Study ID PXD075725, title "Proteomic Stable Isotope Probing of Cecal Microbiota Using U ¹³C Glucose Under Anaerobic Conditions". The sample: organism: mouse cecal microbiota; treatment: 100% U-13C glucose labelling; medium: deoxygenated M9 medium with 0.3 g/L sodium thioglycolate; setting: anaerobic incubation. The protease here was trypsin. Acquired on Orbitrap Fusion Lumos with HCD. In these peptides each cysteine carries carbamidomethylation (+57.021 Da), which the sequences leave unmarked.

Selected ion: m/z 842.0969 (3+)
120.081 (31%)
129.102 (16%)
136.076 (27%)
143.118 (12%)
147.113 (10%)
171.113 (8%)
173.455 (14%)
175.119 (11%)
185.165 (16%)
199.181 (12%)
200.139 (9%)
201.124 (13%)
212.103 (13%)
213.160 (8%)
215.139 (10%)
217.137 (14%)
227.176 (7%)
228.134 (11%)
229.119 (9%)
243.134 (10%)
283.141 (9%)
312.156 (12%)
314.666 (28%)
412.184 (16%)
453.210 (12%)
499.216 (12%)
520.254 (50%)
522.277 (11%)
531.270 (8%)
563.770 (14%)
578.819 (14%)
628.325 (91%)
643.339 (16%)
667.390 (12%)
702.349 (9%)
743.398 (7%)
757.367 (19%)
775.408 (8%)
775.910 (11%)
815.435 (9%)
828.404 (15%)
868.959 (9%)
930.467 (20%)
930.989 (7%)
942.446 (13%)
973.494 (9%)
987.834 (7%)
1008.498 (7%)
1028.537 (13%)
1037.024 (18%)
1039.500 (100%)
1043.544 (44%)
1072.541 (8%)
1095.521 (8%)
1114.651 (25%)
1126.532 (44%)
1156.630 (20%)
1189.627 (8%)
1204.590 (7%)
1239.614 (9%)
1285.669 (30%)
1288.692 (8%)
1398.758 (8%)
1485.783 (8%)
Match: LAEKMELDLIEISPNAEPPVCR
Conf.: 0.99
Theoretical neutral mass: 2523.2713 Da
Mass error: -1.0 ppm
Explained intensity: 67%
Backbone bonds with an ion: 14 of 21
Neutral mass: 2523.269 Da
Order taken from the database: L1-E6, P19-C21
Fragment annotation: y1 at 175.119 | y4 at 531.270 | y5 at 628.325 | y5²⁺ at 314.666 | y6 at 757.367 | y7 at 828.404 | y8 at 942.446 | y9 at 1039.500 | y9²⁺ at 520.254 | y10 at 1126.532 | y10²⁺ at 563.770 | y11 at 1239.614 | b6 at 702.349 | b7 at 815.435 | b8 at 930.467 | b9 at 1043.544 | b9²⁺ at 522.277 | b10 at 1156.630 | b10²⁺ at 578.819 | b11 at 1285.669 | b11²⁺ at 643.339 | b12 at 1398.758 | b13 at 1485.783 | b13²⁺ at 743.398 | b19-H2O²⁺ at 1037.024 | internal LI-CO at 199.181 | internal IS at 201.124 | internal PN at 212.103 | internal EL-CO at 215.139 | internal LI at 227.176 | internal LD at 229.119 | internal EL at 243.134 | internal PNA at 283.141 | internal PNAE at 412.184